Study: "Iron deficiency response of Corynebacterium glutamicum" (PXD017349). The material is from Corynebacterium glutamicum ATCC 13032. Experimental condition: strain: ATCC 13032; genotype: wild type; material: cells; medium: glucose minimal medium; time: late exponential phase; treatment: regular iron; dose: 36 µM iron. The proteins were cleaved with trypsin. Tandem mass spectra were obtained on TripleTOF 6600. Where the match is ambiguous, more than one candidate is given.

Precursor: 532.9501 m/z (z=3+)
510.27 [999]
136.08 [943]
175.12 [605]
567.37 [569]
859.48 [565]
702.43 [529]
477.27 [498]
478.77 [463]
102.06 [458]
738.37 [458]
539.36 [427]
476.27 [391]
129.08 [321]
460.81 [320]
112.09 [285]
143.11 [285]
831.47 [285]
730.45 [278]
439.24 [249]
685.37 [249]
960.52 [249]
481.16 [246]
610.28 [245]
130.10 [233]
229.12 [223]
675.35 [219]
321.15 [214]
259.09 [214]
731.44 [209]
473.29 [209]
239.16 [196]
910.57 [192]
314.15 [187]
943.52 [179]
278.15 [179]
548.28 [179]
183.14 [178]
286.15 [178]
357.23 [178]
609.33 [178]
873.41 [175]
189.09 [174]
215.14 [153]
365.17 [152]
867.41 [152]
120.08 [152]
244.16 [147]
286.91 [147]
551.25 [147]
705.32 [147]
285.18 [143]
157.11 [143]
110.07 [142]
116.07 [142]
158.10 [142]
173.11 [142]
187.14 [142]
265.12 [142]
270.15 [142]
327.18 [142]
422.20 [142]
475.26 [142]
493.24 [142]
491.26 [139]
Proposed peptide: VRTPLYEEVATYR
How sure: firm, 99%
Next best: -
Modifications: none; Chemical formula: C72H113N19O22; Theoretical neutral mass: 1595.8308 Da; Bond coverage: 8 of 12; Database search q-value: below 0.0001; Protein: Shikimate kinase (aroK, Q9X5D1); Protein positions: 135-147; Neutral mass: 1595.828 Da
Peak identities:
| m/z | ion |
|---|---|
| 510.27 | y4 |
| 136.08 | imm(Y) |
| 175.12 | y1 |
| 567.37 | b5 |
| 859.48 | b7 |
| 738.37 | y6 |
| 539.36 | a5 |
| 831.47 | a7 |
| 439.24 | y3 |
| 357.23 | b3 |
| 609.33 | y5 |
| 867.41 | y7 |
| 120.08 | b2-NH3 2+ |
| 422.20 | y3-NH3 |
| 493.24 | y4-NH3 |